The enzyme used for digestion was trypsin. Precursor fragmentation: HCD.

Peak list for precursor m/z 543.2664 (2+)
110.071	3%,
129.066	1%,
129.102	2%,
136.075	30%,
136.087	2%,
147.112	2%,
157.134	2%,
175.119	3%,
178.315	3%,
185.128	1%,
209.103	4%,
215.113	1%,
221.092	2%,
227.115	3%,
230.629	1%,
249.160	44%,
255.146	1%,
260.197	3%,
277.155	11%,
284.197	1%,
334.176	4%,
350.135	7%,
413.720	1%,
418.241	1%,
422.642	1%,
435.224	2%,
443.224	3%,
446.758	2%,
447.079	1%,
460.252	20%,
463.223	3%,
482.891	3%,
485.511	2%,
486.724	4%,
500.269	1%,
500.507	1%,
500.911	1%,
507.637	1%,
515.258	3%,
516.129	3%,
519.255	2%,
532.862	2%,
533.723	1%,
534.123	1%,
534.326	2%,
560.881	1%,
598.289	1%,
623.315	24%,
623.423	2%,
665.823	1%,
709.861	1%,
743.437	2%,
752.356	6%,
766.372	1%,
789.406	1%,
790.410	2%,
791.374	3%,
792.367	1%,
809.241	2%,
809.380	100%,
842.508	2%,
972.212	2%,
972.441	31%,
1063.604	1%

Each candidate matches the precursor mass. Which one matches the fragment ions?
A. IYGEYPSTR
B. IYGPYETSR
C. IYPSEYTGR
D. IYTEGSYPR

The answer is A.

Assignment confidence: very strong
Annotation:
m/z 136.075: Imm-Y
m/z 175.119: y(1)+
m/z 221.092: internal-YG
m/z 230.629: y(4)++
m/z 249.160: a(2)+
m/z 277.155: b(2)+
m/z 334.176: b(3)+
m/z 350.135: internal-YGE
m/z 435.224: a(4)+
m/z 443.224: y(4)-NH3+
m/z 460.252: y(4)+
m/z 463.223: b(4)+
m/z 486.724: y(8)++
m/z 623.315: y(5)+
m/z 752.356: y(6)+
m/z 791.374: y(7)-H2O+
m/z 809.380: y(7)+
m/z 972.441: y(8)+